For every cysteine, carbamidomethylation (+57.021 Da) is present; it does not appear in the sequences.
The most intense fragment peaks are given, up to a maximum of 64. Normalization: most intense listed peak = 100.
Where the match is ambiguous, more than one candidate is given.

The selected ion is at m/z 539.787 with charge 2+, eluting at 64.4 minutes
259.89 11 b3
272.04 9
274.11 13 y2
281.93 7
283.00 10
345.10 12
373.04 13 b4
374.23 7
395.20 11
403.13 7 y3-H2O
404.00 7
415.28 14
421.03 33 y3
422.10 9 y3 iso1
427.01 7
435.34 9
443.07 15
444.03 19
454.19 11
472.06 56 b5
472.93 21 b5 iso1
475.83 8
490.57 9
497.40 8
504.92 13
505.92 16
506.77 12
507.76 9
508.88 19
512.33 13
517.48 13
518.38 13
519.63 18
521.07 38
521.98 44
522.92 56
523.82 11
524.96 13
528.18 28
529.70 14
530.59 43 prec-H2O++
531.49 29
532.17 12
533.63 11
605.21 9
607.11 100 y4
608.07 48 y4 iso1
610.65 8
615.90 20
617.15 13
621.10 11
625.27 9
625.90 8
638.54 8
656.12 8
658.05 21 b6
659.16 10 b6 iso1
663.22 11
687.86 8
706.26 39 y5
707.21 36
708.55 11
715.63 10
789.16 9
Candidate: SGDLVWFVR - probable
Mods: none
Monoisotopic mass: 1077.5607 Da
Share of listed intensity explained: 37%
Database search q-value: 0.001
Neutral mass: 1077.559 Da

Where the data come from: Protease for the digest: trypsin. For these spectra the fragmentation method was CID. Low-resolution MS/MS; allow 0.5 m/z on fragment masses.